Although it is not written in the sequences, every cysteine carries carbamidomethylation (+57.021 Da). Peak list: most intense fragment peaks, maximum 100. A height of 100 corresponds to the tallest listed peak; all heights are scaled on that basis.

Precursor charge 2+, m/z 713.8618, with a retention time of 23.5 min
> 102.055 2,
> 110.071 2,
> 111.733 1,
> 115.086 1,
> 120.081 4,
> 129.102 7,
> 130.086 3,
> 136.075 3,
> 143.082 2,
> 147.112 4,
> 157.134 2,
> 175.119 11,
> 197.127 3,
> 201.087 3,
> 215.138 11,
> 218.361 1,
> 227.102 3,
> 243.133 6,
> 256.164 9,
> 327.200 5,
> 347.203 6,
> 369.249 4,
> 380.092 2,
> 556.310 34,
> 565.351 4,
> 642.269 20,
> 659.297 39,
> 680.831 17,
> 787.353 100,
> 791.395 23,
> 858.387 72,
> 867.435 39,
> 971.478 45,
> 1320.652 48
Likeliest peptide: ALAAELAGAPEEER (confidence 99%)
PTMs: none
Precursor mass error: -0.6 ppm
Intensity explained: 62%
Bond coverage: 7 of 13
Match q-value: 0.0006
Observed mass: 1425.709 Da
Stretches of unproven order: A1-A3, G8-A9, P10-E13
Labelled peaks: 102.055 [imm(E)] | 115.086 [internal-AA-CO] | 143.082 [internal-AA] | 157.134 [a2] | 175.119 [y1] | 201.087 [internal-AE] | 215.138 [internal-EL-CO] | 227.102 [internal-PE] | 243.133 [internal-EL] | 256.164 [b3] | 327.200 [b4] | 642.269 [y5-NH3] | 659.297 [y5] | 787.353 [y7] | 858.387 [y8] | 971.478 [y9]

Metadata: This one is from Chlamydomonas reinhardtii. Sample conditions: material: cells, membrane-enriched pellet; treatment: control (UV-B blocked); time: 16 h; medium: High Salt Medium. Protease for the digest: trypsin. MS used: Q Exactive HF.